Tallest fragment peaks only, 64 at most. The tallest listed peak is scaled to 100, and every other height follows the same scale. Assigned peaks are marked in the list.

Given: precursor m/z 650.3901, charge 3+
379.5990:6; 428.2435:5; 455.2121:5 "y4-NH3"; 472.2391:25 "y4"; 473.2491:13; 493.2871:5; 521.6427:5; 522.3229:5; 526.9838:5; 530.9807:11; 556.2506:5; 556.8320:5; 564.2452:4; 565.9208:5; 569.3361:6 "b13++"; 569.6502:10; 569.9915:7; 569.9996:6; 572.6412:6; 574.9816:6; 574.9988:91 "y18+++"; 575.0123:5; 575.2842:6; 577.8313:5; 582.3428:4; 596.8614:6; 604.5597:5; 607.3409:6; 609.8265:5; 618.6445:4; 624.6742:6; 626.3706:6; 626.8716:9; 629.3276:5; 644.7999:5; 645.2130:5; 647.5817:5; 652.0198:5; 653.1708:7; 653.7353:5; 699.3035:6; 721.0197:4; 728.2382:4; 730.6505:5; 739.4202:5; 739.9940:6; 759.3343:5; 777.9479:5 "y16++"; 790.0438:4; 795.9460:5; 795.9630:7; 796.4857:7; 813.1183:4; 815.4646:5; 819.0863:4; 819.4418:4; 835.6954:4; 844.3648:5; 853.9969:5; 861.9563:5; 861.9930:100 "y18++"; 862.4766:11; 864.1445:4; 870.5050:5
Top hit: IIPASTGAAKAVGKVIPELN
Reliability: 60%

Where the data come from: Species: Mus musculus. Sample conditions: material: liver; extract: endogenous peptide extract. Sample preparation did not include digestion with a protease. Data acquired on timsTOF HT.